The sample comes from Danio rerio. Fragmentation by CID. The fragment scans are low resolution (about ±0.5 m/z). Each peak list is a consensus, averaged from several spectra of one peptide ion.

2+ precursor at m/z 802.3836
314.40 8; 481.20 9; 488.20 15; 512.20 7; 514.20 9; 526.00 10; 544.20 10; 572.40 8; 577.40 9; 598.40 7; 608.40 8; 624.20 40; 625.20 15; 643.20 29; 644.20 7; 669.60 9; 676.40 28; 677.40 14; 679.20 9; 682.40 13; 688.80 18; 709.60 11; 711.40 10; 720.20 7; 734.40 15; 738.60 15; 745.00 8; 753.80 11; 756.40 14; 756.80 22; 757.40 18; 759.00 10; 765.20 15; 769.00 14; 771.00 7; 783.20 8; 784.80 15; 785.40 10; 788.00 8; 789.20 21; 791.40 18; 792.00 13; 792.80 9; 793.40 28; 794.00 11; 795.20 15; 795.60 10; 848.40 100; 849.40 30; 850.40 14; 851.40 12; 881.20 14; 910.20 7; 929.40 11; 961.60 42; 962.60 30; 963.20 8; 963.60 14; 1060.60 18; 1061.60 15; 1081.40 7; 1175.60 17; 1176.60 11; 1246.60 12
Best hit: DLEADVIGDTSGHFK, probability 0.99
Mods: none
Monoisotopic mass: 1602.7526 Da
Matched intensity: 50%
Residues whose order the peaks leave open: L2-E3, T10-S11, G12-K15
Ions assigned: 488.20 y4 | 544.20 b5 | 624.20 y12^2 | 643.20 b6 | 644.20 b6+i | 676.40 y6 | 677.40 y6+i | 745.00 y14^2 | 756.40 b7 | 785.40 a8 | 791.40 y7 | 793.40 precursor-H2O^2 | 848.40 y8 | 849.40 y8+i | 961.60 y9 | 962.60 y9+i | 1060.60 y10 | 1061.60 y10+i | 1175.60 y11 | 1176.60 y11+i | 1246.60 y12